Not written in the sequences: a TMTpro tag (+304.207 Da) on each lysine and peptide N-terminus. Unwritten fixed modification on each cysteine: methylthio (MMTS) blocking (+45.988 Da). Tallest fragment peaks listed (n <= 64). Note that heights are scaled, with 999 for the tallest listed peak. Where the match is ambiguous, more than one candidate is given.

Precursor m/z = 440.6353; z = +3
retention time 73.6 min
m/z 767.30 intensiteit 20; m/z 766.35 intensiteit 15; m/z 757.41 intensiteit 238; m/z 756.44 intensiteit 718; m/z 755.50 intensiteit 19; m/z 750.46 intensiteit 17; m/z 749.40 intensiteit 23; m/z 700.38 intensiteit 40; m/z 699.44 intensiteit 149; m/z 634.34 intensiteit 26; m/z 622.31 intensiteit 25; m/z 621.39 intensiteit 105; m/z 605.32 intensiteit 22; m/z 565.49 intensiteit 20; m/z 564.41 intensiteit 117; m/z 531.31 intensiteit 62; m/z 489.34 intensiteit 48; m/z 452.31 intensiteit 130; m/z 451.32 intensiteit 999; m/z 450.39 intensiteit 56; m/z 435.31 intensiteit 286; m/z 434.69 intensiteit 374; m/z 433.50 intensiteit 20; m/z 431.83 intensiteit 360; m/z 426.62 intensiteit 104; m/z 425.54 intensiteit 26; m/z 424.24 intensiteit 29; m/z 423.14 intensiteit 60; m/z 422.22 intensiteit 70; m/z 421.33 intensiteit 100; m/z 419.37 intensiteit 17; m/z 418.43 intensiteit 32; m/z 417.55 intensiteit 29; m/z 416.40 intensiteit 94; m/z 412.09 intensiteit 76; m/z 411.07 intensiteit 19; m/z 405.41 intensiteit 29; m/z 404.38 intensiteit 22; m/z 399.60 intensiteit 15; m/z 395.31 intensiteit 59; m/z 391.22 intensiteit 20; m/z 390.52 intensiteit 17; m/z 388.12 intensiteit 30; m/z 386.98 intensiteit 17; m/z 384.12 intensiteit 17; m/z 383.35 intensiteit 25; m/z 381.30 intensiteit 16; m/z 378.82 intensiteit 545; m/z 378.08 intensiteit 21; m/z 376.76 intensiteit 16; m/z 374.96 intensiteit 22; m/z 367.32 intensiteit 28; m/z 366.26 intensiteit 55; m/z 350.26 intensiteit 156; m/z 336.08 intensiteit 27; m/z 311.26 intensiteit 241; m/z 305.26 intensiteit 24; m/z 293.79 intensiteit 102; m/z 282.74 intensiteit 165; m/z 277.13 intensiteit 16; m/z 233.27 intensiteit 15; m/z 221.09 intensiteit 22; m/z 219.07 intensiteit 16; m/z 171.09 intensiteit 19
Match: LAPLGLK
Posterior probability: 0.99
PTMs: only the fixed ones
Elemental formula: C50[13C]14H112N10[15N]4O14
Calculated monoisotopic mass: 1318.8834 Da
Intensity explained: 72%
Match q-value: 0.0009
Organism: Homo sapiens
Precursor neutral mass: 1318.884 Da
Stretches of unproven order: L1-A2
Peak identities: 282.74 -> y2^2+ | 293.79 -> b3^2+ | 311.26 -> y3^2+ | 350.26 -> b4^2+ | 378.82 -> b5^2+ | 416.40 -> y5^2+ | 434.69 -> p-18^3+ | 435.31 -> b6^2+ | 451.32 -> y1 | 452.31 -> y1 iso1 | 489.34 -> b2 | 564.41 -> y2 | 565.49 -> y2 iso1 | 621.39 -> y3 | 622.31 -> y3 iso1 | 699.44 -> b4 | 700.38 -> b4 iso1 | 756.44 -> b5 | 757.41 -> b5 iso1

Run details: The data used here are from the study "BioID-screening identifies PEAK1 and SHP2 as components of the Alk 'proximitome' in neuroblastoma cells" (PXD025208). Derived from Homo sapiens. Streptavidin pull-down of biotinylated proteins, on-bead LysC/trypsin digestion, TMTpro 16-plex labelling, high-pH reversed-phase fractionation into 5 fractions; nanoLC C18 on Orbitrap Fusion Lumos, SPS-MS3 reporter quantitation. Recorded for this sample: strain: neuroblastoma cell line expressing inducible ALK-BirA*; material: cells; extract: streptavidin pull-down of biotinylated proteins. Peptides were produced with trypsin as the protease. Mass spectrometer: Orbitrap Fusion Lumos. Fragmentation method: CID. Fragment tolerance: 0.5 m/z.